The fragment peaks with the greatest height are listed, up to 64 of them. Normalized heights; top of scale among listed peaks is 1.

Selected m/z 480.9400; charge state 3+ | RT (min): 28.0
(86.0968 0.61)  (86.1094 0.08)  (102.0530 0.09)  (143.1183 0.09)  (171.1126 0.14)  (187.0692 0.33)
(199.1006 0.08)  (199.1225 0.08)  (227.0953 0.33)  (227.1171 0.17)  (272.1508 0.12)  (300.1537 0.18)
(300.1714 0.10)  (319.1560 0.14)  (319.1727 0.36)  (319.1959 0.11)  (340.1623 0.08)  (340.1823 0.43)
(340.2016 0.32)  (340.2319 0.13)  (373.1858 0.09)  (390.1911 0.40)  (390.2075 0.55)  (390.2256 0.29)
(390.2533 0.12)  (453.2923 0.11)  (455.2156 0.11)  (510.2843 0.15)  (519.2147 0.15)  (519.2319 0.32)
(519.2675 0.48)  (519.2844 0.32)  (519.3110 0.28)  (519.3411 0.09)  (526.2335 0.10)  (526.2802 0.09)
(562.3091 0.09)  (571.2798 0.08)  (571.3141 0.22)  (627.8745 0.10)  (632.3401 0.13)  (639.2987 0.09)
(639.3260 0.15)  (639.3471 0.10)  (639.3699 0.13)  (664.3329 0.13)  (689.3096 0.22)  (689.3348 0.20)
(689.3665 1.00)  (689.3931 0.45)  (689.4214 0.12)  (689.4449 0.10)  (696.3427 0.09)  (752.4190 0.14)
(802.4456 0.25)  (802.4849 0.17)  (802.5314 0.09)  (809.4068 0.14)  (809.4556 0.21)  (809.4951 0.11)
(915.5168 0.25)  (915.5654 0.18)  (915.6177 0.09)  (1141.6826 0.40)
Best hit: DALPELLGLEAGSR
Confidence in the match: 99%
Chemical formula: C62H105N17O22; Calculated monoisotopic mass: 1439.7620 Da; Intensity explained: 48%; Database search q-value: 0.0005; Precursor neutral mass: 1439.798 Da
Identified fragments:
86.0968 imm(L/I)
102.0530 imm(E)
143.1183 internal LG-CO
171.1126 internal LG
187.0692 b_2
272.1508 a_3
300.1537 b_3
319.1727 y_3
340.1823 internal LPE
373.1858 y_4-NH3
390.2075 y_4
510.2843 internal PELLG
519.2675 y_5
526.2335 b_5
562.3091 y_11-H2O++
571.3141 y_11++
627.8745 y_12++
632.3401 y_6
639.3260 b_6
689.3665 y_7
752.4190 b_7
802.4456 y_8
809.4556 b_8
915.5168 y_9

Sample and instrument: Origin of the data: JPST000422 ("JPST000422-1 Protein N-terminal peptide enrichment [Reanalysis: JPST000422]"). Sample details: run type: fraction series; organism: Homo sapiens; strain: HEK293T; material: cells; extract: TrypN digest, SCX salt gradient fractionation; fraction: SCX fraction 17. Enzymatic digestion was performed using trypsin. Spectra from Orbitrap Fusion Lumos.